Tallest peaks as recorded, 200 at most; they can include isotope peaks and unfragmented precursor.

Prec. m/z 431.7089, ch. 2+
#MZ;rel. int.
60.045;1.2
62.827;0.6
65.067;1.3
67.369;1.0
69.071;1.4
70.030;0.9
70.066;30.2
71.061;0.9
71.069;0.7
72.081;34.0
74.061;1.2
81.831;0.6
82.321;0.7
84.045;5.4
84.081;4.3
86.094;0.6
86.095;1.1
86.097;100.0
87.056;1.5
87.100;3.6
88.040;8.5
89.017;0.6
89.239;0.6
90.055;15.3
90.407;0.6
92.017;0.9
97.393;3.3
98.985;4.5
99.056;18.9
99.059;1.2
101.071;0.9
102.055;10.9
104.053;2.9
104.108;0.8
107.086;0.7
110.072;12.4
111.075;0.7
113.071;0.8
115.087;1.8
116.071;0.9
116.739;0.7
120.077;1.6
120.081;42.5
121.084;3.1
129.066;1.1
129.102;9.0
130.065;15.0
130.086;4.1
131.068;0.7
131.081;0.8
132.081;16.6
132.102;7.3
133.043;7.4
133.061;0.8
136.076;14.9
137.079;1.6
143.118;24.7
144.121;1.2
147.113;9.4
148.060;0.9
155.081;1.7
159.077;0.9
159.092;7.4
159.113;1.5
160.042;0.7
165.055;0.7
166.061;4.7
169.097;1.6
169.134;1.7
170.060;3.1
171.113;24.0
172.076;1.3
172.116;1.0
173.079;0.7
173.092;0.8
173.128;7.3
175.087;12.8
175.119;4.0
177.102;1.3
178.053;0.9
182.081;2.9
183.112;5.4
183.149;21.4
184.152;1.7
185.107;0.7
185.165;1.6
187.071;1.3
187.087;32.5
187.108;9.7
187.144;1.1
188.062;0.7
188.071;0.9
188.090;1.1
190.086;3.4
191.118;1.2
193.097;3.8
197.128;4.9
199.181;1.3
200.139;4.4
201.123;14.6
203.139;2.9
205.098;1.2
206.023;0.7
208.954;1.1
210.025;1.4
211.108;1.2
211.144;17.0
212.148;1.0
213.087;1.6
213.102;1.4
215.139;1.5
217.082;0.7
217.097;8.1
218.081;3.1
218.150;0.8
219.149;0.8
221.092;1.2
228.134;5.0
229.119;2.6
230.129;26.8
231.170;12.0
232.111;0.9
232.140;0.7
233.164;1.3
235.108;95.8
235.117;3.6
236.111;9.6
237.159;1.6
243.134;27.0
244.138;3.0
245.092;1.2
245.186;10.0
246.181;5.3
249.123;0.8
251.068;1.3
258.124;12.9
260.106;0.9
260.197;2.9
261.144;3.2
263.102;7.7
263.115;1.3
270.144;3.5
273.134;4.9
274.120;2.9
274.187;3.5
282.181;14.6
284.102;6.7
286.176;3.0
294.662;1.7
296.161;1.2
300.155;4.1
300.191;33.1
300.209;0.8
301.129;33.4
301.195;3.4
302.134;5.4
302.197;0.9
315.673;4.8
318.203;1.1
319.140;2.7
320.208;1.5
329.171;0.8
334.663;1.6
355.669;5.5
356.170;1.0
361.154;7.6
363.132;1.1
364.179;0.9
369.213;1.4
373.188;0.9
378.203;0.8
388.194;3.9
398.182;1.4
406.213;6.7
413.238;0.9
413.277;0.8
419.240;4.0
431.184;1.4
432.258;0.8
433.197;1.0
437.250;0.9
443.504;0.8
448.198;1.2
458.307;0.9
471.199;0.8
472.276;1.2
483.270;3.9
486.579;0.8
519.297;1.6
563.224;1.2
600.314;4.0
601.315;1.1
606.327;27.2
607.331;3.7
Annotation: no ion series assigned
Putative peptide: unknown
Measured neutral mass: 861.403 Da

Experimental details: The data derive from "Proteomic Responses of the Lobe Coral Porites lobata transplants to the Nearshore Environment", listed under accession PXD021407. Taxon: Porites lobata. Conditions of this sample: material: coral fragment; extract: host S9 post-mitochondrial protein fraction, tryptic digest. Enzymatic digestion was performed using trypsin. Instrument = Q Exactive; fragmentation = HCD.